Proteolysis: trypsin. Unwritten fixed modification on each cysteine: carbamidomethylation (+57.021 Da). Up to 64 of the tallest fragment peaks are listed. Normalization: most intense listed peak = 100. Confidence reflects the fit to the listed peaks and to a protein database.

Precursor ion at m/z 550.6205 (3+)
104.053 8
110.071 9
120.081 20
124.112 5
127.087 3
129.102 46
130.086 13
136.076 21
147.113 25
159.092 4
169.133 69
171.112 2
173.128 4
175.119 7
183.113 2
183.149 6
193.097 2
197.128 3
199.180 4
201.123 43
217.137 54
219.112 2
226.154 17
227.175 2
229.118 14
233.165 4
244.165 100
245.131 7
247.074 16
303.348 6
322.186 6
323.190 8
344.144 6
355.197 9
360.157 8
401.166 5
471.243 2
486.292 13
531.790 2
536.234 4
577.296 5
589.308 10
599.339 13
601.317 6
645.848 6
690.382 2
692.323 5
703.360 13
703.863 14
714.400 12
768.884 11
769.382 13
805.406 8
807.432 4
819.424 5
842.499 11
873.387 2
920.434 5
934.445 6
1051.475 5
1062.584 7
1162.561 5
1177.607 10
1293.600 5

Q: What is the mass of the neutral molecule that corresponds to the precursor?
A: (m/z − 1.00728) × 3 = 1648.840 Da.

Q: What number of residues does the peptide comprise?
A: The peptide has 14 residues.

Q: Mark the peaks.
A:
147.113  y1 +K
244.165  y2 +P
486.292  y4 +LE
601.317  y5 +D
714.400  y6 +L
842.499  y7 +K
1062.584  y9 +GY
531.790  y9^2+
1177.607  y10 +D
589.308  y10^2+
645.848  y11^2+ +I
703.360  y12^2+ +D
768.884  y13^2+ +M
245.131  b2 +IM
360.157  b3 +D
129.102  y1-H2O
130.086  y1-NH3
226.154  y2-H2O
355.197  y3-H2O
217.137  a2
201.123  int. DI-CO
229.118  int. DI
247.074  int. MD
344.144  int. DID
401.166  int. DIDG
471.243  int. LDLE
104.053  immonium M
136.076  immonium Y
703.863  y12^2+ M+1
769.382  y13^2+ M+1

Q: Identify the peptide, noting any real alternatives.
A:
#1 IMDIDGYKLDLEPK: 99%

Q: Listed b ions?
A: b2 and b3.

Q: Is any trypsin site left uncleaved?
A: 1; cleavage was missed after K8.

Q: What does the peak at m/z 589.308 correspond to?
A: The peak at m/z 589.308 is assigned to y10^2+, which represents the last 10 residues (DGYKLDLEPK), charge 2+.

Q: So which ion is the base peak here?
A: The ion at m/z 244.165 is y2, corresponding to the last 2 residues (PK), charge 1+.